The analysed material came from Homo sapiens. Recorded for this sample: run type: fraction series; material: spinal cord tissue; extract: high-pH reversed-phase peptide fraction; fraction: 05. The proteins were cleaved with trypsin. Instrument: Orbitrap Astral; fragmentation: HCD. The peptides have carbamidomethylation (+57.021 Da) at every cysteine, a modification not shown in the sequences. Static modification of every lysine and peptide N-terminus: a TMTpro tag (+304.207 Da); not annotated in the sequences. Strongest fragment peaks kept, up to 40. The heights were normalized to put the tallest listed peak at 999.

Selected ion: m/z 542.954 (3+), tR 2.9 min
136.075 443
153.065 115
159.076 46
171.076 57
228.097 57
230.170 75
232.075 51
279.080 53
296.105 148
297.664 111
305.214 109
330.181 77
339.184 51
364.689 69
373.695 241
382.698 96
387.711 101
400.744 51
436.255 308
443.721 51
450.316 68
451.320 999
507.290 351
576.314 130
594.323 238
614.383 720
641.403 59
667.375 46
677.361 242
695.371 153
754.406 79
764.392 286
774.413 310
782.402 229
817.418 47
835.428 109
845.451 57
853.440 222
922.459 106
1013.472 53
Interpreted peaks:
Y immonium: 136.075
AS internal: 159.076
AC internal: 232.075
tag ion: 305.214
y3²⁺: 387.711
b1: 436.255
y1: 451.320
b2: 507.290
b3-H2O: 576.314
b3: 594.323
y2: 614.383
a4: 667.375
b4-H2O: 677.361
b4: 695.371
a5: 754.406
b5-H2O: 764.392
y3: 774.413
b5: 782.402
b6-H2O: 835.428
y4: 845.451
b6: 853.440
b7: 1013.472
First choice: MASTSACYK - very strong
Bond coverage: 8 of 8; Taxon: Homo sapiens